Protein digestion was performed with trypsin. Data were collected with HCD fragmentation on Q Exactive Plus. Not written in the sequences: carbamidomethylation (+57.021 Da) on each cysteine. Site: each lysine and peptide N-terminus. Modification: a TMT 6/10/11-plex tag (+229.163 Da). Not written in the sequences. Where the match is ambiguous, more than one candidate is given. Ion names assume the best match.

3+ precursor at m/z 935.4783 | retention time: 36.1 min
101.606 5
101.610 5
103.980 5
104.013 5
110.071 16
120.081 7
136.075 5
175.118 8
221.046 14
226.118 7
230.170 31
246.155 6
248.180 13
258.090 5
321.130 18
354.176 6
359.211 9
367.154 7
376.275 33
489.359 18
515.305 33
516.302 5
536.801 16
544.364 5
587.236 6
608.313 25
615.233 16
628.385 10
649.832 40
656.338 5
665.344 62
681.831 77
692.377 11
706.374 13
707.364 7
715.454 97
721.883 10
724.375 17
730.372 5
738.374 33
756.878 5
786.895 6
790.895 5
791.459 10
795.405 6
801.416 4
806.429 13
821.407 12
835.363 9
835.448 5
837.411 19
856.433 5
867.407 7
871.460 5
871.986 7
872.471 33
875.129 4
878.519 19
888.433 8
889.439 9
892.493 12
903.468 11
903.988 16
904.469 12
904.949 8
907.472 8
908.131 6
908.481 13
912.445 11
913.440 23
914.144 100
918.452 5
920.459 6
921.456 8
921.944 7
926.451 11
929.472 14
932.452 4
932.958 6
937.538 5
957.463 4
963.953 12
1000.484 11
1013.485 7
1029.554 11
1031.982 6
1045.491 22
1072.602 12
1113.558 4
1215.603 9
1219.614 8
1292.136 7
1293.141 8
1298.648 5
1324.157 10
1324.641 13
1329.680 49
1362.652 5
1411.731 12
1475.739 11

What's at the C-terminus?
K = lysine.

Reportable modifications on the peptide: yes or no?
Yes. To be listed: oxidation on M10.

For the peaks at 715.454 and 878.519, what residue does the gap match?
The interval measures 163.065 and matches tyrosine (Y), residue mass 163.063.

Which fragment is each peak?
914.144 prec-CH4SO^3+, 715.454 y4, 681.831 b10^2+, 665.344 y9^2+, 1329.680 y9, 515.305 b3, 376.275 y1, 738.374 b11^2+, 230.170 whole tag, 608.313 b9^2+, 1045.491 b16^2+, 878.519 y5, 489.359 y2, 615.233 int(PCHGY), 110.071 imm. H, 536.801 y7^2+, 929.472 prec-H2O^3+, 963.953 b15^2+, 892.493 b6, 1411.731 b11-CH4SO, 1072.602 y7, 1029.554 b7, 1475.739 b11, 791.459 b5, 721.883 y10^2+, 628.385 b4, 888.433 y13^2+, 786.895 b12^2+, 795.405 y11^2+, 1362.652 b10, 1298.648 b10-CH4SO, 856.433 y13-CH4SO^2+, 136.075 imm. Y, 258.090 int(PC), 656.338 y9-H2O^2+

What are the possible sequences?
GIDIYTHGEM[+15.9949]IPCHGYPELK
Est. probability: 99%

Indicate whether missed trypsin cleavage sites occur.
It has none.

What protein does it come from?
Hydroxylamine reductase (priS, A0ABX6NGL5), residues 260 to 279 (shared; other genes: 1).

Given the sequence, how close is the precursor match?
With a calculated m/z of 935.4766, the error comes to +1.8 ppm.